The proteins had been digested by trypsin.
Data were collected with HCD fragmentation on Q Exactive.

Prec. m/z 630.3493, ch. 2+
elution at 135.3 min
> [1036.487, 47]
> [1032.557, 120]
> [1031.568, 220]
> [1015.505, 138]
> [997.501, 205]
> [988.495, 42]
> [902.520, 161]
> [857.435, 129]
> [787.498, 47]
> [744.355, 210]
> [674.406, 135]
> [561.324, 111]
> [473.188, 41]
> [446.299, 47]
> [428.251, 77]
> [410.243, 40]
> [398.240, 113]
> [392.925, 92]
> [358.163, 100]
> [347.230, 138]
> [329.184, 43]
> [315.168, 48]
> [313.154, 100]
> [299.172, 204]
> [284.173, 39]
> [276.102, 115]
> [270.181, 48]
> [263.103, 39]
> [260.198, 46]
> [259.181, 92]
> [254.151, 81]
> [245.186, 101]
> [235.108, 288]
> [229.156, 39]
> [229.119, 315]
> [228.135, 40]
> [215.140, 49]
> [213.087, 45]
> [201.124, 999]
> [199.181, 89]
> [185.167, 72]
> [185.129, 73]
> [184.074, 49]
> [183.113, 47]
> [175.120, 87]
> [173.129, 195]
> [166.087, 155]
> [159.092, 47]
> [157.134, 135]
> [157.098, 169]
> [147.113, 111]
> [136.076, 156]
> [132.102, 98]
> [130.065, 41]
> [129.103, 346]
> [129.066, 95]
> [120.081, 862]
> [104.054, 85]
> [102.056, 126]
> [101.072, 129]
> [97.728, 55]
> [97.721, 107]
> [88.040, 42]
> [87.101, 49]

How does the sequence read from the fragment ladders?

At charge 2+, a precursor m/z of 630.3493 gives a neutral mass of 1258.684 Da.

y-ion series, C-terminus onward, starting at 19.018 (water plus a proton):
y1 147.113: +128.095 = K
y2 260.198: +113.085 = L/I
y3 347.230: +87.032 = S
y4 446.299: +99.069 = V
y5 561.324: +115.025 = D
y6 674.406: +113.082 = L/I
y7 787.498: +113.092 = L/I
y8 902.520: +115.022 = D
y9 1031.568: +129.048 = E
From the end of the y ladder to the whole peptide (MH+): 228.12 = a gap consistent with D + L/I, or E + V

Here is the b series, read from the N-terminus and starting from a proton (1.007):
b2 229.119: +228.112 = a gap consistent with D + L/I, or E + V, or M + P
b3 358.163: +129.044 = E
b4 473.188: +115.025 = D

Partial sequence: [228.112 Da]EDLLDVSLK. L is written for L/I.

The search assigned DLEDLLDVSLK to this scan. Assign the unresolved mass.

228.112: DL, 228.111 by calculation
Calculated mass 1258.666 Da; observed 1258.684 Da.

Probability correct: 0.90
Fragment assignments: 201.12 a2 | 129.10 y1-H2O | 229.12 b2 | 1031.57 y9 | 902.52 y8 | 347.23 y3 | 674.41 y6 | 102.06 Imm-E | 561.32 y5 | 147.11 y1 | 358.16 b3 | 787.50 y7 | 446.30 y4 | 260.20 y2 | 88.04 a1 | 473.19 b4